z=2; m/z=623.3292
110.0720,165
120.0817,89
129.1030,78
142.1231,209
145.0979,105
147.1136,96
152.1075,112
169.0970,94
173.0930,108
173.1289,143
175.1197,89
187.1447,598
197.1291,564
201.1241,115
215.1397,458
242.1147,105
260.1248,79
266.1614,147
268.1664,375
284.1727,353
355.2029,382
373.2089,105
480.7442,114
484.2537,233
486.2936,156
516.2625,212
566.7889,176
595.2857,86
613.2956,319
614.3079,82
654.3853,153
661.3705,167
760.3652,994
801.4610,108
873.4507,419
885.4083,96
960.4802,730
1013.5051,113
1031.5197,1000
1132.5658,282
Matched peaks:
mz,ion
147.1136,y(1) +K
284.1727,y(2) +H
484.2537,y(4) +EA
613.2956,y(5) +E
760.3652,y(6) +F
873.4507,y(7) +L
960.4802,y(8) +S
480.7442,y(8)^2
1031.5197,y(9) +A
516.2625,y(9)^2
1132.5658,y(10) +T
566.7889,y(10)^2
215.1397,b(2) +LT
373.2089,b(4) +AS
486.2936,b(5) +L
129.1030,y(1)-H2O
266.1614,y(2)-H2O
595.2857,y(5)-H2O
1013.5051,y(9)-H2O
197.1291,b(2)-H2O
268.1664,b(3)-H2O
187.1447,a(2)
145.0979,TA-CO internal
173.0930,TA internal
173.1289,SL-CO internal
201.1241,SL internal
242.1147,TAS-H2O internal
260.1248,TAS internal
110.0720,Imm-H
120.0817,Imm-F
Proposed peptide: LTASLFEEAHK
Conf.: almost certain
PTMs: none; Calculated mass: 1244.6401 Da; Error: +3.0 ppm; Matched intensity: 85%

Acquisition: The sample under study is from Homo sapiens. Fragmentation method: HCD.